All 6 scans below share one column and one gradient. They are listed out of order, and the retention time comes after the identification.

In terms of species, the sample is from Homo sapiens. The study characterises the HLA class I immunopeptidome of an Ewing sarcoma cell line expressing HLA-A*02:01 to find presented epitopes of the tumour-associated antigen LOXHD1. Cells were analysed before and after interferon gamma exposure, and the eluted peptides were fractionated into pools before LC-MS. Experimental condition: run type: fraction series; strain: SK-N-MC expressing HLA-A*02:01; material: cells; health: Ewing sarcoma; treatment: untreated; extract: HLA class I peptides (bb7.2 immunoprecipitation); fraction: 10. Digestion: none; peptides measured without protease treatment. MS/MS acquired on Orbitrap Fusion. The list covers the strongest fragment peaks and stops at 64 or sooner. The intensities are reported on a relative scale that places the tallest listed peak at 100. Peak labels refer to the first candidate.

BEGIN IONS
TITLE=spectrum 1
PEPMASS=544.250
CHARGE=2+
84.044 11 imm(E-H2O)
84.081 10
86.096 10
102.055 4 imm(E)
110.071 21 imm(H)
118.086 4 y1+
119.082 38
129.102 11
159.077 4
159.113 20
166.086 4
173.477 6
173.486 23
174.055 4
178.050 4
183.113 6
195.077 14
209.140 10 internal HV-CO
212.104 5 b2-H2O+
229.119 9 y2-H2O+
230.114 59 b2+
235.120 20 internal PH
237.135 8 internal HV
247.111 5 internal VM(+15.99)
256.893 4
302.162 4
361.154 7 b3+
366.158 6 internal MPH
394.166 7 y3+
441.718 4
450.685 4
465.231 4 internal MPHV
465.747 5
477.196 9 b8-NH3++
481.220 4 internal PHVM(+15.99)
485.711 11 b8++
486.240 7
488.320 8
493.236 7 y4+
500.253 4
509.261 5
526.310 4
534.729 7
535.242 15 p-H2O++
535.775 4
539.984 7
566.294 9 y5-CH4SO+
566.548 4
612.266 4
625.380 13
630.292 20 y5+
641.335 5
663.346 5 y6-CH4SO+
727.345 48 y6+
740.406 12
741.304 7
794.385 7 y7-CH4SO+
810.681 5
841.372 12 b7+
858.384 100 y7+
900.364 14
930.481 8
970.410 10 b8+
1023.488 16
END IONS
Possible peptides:
* TQMPHVM(+15.99)EV, very strong, 99%
RT (min): 42.7

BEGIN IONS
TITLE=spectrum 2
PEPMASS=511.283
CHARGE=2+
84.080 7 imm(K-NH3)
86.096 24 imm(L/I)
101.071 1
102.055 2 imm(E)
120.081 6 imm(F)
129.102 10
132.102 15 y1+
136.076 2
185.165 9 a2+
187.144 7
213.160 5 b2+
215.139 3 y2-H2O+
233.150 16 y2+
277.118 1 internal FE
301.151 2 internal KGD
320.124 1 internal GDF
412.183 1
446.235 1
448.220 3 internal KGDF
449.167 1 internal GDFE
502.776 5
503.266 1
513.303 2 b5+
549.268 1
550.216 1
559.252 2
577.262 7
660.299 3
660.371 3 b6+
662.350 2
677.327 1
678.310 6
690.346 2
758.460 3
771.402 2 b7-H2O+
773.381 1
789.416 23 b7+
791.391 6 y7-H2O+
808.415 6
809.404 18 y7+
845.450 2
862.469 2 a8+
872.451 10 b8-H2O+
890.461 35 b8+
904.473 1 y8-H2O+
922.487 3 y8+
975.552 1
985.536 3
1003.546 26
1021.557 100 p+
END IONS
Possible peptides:
* VIKGDFETI, very strong, 99%
RT (min): 55.5

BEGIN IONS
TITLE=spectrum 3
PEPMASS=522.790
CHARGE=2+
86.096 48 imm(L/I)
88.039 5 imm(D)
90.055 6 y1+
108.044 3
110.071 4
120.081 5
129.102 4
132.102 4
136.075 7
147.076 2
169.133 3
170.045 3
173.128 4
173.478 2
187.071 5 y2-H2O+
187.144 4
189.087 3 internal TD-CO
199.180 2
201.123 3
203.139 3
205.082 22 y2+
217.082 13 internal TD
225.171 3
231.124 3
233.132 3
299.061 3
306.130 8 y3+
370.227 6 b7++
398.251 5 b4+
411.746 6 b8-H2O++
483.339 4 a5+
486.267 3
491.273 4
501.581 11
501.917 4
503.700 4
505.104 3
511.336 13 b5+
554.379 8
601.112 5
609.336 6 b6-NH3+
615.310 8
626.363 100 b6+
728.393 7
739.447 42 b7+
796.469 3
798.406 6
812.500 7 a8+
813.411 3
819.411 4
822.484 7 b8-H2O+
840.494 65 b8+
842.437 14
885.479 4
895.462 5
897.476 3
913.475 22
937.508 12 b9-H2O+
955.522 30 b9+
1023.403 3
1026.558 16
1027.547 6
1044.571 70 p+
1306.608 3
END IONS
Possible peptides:
* RLAGLDITDA, very strong, 99%
RT (min): 62.7

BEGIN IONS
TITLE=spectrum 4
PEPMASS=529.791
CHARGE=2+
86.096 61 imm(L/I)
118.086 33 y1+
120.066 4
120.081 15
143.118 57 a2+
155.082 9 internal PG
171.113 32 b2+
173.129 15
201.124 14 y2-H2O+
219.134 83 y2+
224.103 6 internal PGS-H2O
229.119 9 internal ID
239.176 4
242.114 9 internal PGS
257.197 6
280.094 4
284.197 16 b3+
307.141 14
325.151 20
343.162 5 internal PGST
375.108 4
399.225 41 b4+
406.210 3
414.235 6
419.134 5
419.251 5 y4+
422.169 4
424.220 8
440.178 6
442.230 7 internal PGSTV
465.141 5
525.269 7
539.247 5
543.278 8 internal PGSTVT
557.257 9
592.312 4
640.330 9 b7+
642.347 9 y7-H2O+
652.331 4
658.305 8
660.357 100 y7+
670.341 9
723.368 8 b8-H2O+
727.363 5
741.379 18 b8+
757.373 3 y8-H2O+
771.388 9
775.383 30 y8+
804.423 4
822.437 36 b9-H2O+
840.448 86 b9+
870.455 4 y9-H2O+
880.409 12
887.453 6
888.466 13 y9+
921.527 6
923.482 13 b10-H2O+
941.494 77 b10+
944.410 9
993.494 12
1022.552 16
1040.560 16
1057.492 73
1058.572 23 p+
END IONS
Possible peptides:
* GIIDPGSTVTV, very strong, 99%
RT (min): 76.2

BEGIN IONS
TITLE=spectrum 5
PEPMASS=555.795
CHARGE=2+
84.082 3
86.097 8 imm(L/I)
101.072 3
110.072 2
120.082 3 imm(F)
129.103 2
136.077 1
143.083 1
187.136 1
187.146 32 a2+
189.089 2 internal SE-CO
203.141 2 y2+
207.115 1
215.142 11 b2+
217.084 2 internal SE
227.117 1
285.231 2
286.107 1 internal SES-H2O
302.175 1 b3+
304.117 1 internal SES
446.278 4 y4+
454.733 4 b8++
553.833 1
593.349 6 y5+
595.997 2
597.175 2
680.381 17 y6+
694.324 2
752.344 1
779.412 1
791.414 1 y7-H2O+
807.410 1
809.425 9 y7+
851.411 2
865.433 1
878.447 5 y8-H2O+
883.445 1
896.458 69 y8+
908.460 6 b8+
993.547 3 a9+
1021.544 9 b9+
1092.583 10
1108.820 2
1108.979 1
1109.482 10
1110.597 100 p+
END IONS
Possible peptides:
* TLSESFSRIA, very strong, 99%
RT (min): 57.8

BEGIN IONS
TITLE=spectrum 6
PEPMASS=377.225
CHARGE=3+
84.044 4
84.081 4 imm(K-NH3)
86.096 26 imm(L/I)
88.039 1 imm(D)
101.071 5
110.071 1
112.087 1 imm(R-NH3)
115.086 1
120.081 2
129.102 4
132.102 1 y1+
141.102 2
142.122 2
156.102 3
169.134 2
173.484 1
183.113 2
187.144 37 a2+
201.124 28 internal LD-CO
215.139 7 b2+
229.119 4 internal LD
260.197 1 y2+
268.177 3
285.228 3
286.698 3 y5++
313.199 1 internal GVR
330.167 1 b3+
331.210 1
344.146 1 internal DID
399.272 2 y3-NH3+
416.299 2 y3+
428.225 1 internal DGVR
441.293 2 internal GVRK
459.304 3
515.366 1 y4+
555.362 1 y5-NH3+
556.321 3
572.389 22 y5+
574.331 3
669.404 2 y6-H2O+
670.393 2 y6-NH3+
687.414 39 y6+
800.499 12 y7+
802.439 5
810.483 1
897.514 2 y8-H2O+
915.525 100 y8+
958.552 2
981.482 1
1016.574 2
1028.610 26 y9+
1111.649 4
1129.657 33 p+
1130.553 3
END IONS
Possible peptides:
* TLDIDGVRKI, very strong, 99%
RT (min): 51.2